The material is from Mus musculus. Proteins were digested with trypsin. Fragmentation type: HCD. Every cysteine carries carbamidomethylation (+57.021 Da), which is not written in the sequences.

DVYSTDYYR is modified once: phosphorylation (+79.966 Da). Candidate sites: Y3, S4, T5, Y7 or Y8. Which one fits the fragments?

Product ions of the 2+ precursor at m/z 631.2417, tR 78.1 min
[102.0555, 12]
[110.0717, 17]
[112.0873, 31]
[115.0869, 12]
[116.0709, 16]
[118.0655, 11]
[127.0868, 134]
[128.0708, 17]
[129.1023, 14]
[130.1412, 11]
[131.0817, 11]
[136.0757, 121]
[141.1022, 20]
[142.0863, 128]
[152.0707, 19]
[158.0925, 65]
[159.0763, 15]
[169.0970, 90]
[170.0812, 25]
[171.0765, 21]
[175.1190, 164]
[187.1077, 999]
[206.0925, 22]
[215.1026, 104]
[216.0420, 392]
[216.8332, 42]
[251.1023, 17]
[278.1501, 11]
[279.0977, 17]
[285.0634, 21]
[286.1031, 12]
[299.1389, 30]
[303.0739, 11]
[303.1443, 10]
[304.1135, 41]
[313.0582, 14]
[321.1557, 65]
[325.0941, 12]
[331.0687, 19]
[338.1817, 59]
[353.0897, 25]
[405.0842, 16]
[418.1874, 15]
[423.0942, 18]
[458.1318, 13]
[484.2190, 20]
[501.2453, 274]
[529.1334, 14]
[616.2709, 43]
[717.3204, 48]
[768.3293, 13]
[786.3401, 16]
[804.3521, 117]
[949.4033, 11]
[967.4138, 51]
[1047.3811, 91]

The evidence from b3 at 458.1318 and y6 at 804.3521 fits Y3 and not S4. Fits Y3, not T5: b3 at 458.1318, y5 at 717.3204 and y6 at 804.3521. Placement on Y3 fits y3 at 501.2453, y5 at 717.3204 and y6 at 804.3521; placement on Y7 does not. The modification is on Y3: DVY(+79.97)STDYYR.

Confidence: very high
Ions assigned:
- 175.12: y1
- 338.18: y2
- 501.25: y3
- 616.27: y4
- 717.32: y5
- 804.35: y6
- 1047.38: y7
- 215.10: b2
- 458.13: b3
- 158.09: y1-17
- 321.16: y2-17
- 484.22: y3-17
- 786.34: y6-18
- 187.11: a2
- 251.10: int DY-28
- 279.10: int DY
- 286.10: int STD-18
- 303.07: int Y(+79.97)S-28
- 304.11: int STD
- 313.06: int Y(+79.97)S-18
- 331.07: int Y(+79.97)S
- 112.09: immonium R-17
- 136.08: immonium Y
- 216.04: immonium Y(ph)